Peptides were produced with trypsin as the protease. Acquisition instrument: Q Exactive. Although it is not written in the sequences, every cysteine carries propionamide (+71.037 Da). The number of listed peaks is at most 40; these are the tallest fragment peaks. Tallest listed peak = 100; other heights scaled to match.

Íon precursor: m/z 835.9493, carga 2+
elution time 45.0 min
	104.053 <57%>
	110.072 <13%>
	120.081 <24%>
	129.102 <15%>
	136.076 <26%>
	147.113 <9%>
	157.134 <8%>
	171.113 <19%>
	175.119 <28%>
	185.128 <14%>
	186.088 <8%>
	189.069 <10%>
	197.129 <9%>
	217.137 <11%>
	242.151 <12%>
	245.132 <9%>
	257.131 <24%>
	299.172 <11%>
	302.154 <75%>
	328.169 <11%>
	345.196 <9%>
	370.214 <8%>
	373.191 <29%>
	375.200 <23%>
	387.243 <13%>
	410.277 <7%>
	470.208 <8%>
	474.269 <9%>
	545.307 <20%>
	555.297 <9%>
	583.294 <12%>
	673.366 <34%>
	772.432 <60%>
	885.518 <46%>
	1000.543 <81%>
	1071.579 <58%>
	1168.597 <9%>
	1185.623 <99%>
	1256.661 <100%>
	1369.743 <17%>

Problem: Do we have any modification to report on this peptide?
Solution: No modification to report.

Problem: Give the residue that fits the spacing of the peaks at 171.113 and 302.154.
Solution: It works out to 131.041, which fits methionine (M) (residue mass 131.040).

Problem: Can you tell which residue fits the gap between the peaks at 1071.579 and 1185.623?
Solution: A gap of 114.044 fits asparagine (N), residue mass 114.043.

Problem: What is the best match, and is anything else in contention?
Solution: IGMLANADIVQAVAER (very strong, 99%)

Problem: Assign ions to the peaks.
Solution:
ion	m/z
y12	1256.661
y11	1185.623
y9	1000.543
b3	302.154
y7	772.432
y10	1071.579
M immonium	104.053
y8	885.518
y6	673.366
internal-GMLA	373.191
y1	175.119
y3	375.200
y5	545.307
b2	171.113
y13	1369.743
internal-LA	185.128
b6-17	583.294
internal-AVA	242.151
internal-LAN	299.172
internal-ML-28	217.137
internal-GM	189.069
internal-ML	245.132
y11-17	1168.597
y4	474.269
internal-AN	186.088
internal-LA-28	157.134

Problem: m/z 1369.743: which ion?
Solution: At m/z 1369.743: y13, corresponding to the last 13 residues (LANADIVQAVAER), charge 1+.

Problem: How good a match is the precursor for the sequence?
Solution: Calculation gives m/z 835.9483, hence an error of +1.1 ppm.